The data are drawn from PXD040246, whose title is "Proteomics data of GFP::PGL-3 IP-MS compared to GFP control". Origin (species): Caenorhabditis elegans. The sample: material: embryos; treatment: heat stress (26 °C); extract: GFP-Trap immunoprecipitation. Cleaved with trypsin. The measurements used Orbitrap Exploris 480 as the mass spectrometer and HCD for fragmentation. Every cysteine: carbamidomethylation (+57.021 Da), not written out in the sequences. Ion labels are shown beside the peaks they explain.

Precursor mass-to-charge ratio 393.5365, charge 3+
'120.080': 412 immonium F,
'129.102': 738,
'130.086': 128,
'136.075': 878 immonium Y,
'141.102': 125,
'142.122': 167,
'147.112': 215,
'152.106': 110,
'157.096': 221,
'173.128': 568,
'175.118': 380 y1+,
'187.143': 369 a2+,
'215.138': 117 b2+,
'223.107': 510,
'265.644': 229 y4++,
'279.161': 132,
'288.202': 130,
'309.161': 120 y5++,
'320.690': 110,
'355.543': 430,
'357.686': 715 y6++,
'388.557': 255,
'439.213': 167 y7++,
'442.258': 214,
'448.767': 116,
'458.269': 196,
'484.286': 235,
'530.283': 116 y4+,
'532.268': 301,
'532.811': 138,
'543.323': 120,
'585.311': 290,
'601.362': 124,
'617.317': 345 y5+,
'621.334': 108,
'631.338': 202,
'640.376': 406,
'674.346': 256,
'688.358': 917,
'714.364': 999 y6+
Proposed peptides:
1) LTSYPSHFAR - 0.99
PTMs: none; Elemental formula: C54H79N15O15; Bond coverage: 6 of 9; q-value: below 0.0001; Source protein: SPK domain-containing protein (CELE_H05C05.2, H2L0A7); Position in protein: 44-53